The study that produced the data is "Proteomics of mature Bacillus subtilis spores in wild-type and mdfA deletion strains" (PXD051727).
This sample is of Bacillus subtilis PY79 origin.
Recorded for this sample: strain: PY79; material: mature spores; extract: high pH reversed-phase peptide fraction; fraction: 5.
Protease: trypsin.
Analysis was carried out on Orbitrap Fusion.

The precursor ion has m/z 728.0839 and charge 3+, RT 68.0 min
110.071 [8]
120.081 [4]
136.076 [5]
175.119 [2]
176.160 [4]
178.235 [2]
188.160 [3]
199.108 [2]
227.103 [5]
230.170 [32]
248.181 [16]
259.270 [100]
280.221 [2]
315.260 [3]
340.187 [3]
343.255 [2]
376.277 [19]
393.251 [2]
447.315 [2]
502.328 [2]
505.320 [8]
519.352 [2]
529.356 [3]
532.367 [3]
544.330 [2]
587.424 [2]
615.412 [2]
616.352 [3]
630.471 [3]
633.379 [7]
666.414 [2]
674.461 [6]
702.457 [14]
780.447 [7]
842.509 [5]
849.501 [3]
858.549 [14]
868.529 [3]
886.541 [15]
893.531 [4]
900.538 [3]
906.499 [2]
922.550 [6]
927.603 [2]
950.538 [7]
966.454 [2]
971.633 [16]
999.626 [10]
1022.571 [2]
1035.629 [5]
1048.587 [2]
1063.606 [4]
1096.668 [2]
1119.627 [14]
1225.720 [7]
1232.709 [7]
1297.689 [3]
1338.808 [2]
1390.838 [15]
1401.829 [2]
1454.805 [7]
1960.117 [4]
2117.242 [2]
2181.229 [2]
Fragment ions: {"y_1+": 376.277, "y_2+": 505.320, "y_3+": 633.379, "y_4+": 780.447, "y_5+": 893.531, "y_6+": 1022.571, "y_7+": 1119.627, "y_8+": 1232.709, "b_1+": 587.424, "b_2+": 702.457, "b_4+": 950.538, "y_3-NH3+": 616.352, "b_4-CH4SO+": 886.541, "b_5-CH4SO+": 999.626, "b_7-CH4SO+": 1225.720, "b_8-CH4SO+": 1338.808, "a_2+": 674.461, "a_4+": 922.550, "int IPE": 340.187, "imm(F)": 120.081, "tag ion": 230.170}
Putative IDs:
1. (tmt)-K(tmt)DM(ox)TIPELFQEK(tmt)	confident
Precursor error: -1.1 ppm
Explained intensity: 40%
Backbone bonds with an ion: 10 of 11
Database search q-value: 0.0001
Taxon: Bacillus subtilis
Stretches of unproven order: M3-T4